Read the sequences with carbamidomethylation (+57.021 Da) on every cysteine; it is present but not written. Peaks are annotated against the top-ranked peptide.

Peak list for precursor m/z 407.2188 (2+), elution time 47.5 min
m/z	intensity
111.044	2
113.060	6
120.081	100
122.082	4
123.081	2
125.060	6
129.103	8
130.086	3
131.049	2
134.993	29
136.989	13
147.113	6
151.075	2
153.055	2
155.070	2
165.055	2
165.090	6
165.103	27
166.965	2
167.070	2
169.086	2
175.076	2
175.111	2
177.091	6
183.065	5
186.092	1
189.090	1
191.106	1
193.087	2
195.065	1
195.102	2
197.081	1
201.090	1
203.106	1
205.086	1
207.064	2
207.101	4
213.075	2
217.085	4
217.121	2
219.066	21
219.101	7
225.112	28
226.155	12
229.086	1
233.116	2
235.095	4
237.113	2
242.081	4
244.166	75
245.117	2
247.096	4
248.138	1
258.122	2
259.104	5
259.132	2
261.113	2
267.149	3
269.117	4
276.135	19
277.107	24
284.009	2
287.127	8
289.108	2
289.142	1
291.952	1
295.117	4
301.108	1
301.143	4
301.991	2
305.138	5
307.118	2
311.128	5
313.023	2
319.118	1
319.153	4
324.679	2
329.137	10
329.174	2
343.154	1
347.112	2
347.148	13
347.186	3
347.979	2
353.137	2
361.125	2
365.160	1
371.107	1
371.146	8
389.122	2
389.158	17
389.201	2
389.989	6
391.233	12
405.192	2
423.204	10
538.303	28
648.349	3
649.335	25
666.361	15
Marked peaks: 120.08 (imm F); 129.10 (y1-H2O); 130.09 (y1-NH3); 147.11 (y1); 226.16 (y2-H2O); 244.17 (y2); 248.14 (a2); 258.12 (b2-H2O); 276.14 (b2); 391.23 (y3); 405.19 (b3-H2O); 423.20 (b3); 538.30 (y4); 649.34 (y5-NH3); 666.36 (y5)
Assignment: FQFFPK (prob. 0.98)
Modified residues: none; Chemical formula: C43H56N8O8; Calculated monoisotopic mass: 812.4221 Da; Precursor mass error: +1.1 ppm; Protein: FERM domain-containing protein 5 (FRMD5, Q7Z6J6); Location: 161-166; Organism: Homo sapiens

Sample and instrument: This sample is of Homo sapiens origin. Proteins were subjected to digestion with trypsin. Fragmentation by HCD.